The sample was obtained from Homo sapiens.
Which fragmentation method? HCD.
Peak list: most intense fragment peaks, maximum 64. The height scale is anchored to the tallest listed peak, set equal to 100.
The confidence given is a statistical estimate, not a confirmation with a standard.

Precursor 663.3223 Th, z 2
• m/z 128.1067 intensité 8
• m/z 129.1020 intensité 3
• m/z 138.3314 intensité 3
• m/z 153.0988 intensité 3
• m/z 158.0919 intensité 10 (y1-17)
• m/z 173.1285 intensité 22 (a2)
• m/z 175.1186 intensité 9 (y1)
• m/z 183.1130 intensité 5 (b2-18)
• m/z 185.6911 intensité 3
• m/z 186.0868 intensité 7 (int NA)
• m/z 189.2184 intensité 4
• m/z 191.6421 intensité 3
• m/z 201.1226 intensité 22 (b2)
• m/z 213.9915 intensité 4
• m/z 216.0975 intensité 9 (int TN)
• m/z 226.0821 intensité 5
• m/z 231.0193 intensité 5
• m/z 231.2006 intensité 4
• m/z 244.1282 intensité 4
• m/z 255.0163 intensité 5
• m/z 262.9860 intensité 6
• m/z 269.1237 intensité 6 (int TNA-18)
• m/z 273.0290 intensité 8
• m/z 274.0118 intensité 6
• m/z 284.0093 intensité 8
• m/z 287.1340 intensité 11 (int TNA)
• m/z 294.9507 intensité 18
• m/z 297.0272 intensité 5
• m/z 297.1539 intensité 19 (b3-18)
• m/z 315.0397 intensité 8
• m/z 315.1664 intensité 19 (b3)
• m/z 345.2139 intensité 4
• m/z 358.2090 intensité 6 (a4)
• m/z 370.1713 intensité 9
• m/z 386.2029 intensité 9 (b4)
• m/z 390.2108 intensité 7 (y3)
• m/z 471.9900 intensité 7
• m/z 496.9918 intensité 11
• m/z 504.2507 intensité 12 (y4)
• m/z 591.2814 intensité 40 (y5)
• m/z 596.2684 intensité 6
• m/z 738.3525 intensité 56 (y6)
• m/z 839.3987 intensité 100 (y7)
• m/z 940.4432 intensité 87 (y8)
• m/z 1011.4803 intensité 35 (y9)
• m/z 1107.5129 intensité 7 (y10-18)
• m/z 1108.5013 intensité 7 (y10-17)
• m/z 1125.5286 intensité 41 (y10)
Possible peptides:
1. VTNATTFSNSQR (prob. 99%)
Modified residues: none
Chemical formula: C54H88N18O21
Monoisotopic mass: 1324.6371 Da
Error: -5.3 ppm
Intensity explained: 78%
Cleavages seen: 9 of 11
Organism: Homo sapiens
Neutral mass: 1324.630 Da
Residues whose order the peaks leave open: V1-T2, S10-Q11